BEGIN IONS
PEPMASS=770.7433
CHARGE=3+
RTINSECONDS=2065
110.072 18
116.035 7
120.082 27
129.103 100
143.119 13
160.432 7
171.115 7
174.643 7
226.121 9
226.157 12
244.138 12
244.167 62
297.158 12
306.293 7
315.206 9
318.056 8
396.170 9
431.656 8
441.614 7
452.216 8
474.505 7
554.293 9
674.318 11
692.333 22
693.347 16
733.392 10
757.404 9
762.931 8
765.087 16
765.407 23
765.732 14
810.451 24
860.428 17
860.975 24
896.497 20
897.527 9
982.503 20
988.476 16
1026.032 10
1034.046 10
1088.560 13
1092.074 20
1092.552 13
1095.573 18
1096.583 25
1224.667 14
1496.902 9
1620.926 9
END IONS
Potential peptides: {"KDEFATPAQVKIDFVEFTPK": 0.90}
Formula: C108H164N24O32; Calculated monoisotopic mass: 2309.1943 Da; Precursor mass error: +5.9 ppm; Matched intensity: 44%; Backbone bonds with an ion: 7 of 19; Protein: Periplasmic chaperone PpiD (C3Y92_03140, A0A4P6HMG5); Neutral mass: 2309.208 Da; Residues the ladder does not order: K1-D2, E3-T6, P7-A8, V10-K11, D13-T18, P19-K20
Assigned peaks: y2+ = 244.167, y8+ = 982.503, y9+ = 1095.573, y18++ = 1034.046, b6+ = 692.333, b8+ = 860.428, b9+ = 988.476, y1-H2O+ = 129.103, y2-H2O+ = 226.157, b2-H2O+ = 226.121, b6-H2O+ = 674.318, int PAQ = 297.158, immonium F = 120.082

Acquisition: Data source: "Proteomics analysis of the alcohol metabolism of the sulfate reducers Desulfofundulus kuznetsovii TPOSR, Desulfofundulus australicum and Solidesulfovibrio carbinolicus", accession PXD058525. Sample conditions: material: cells; genotype: wild type; treatment: electron donor: methanol; dose: 20 mM; medium: sulfate basal medium with cobalt and vitamin B12; time: mid-exponential phase. The proteins underwent trypsin digestion. The measurements used Orbitrap Exploris 480 as the mass spectrometer and HCD for fragmentation.